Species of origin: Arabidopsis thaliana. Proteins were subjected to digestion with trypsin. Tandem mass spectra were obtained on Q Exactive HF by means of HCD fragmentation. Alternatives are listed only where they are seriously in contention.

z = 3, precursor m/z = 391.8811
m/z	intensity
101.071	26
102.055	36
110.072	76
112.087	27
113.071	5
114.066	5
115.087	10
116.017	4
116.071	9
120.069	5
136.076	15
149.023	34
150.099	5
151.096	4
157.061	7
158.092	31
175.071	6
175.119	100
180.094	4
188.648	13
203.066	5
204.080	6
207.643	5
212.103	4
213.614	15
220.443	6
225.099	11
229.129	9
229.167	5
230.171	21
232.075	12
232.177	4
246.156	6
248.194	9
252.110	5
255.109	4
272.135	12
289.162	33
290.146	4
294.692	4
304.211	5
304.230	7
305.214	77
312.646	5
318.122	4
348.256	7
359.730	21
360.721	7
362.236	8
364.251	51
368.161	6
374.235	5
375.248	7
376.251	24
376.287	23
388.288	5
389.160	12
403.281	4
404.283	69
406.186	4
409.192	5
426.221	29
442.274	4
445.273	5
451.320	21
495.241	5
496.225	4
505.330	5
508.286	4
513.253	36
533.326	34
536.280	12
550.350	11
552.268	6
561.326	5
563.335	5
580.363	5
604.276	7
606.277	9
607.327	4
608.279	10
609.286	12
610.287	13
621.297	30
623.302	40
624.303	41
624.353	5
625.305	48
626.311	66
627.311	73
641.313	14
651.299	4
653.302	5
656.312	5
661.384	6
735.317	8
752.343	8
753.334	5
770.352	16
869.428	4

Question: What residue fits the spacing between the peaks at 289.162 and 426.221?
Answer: For a gap of 137.059, the match is histidine (H), with residue mass 137.059.

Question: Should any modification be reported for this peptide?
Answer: Affirmative: a TMTpro tag on the N-terminus.

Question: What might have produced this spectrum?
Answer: [+304.2071]-VEQSHNR
Chance of being right: 99%

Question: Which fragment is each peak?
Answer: Imm-Q = 101.071, Imm-E = 102.055, Imm-H = 110.072, Imm-R-NH3 = 112.087, y1-NH3 = 158.092, y1 = 175.119, y3++ = 213.614, y2-NH3 = 272.135, y2 = 289.162, tag ion = 305.214, y5-NH3++ = 312.646, a1 = 376.287, b1 = 404.283, y3-NH3 = 409.192, y3 = 426.221, y4-H2O = 495.241, y4-NH3 = 496.225, a2 = 505.330, y4 = 513.253, b2 = 533.326, y5-H2O = 623.302, y5 = 641.313, b3 = 661.384, y6-H2O = 752.343, y6-NH3 = 753.334, y6 = 770.352

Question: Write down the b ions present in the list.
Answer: b1, b2 and b3.

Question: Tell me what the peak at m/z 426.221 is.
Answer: The signal at m/z 426.221 corresponds to y3, namely the last 3 residues (HNR), charge 1+.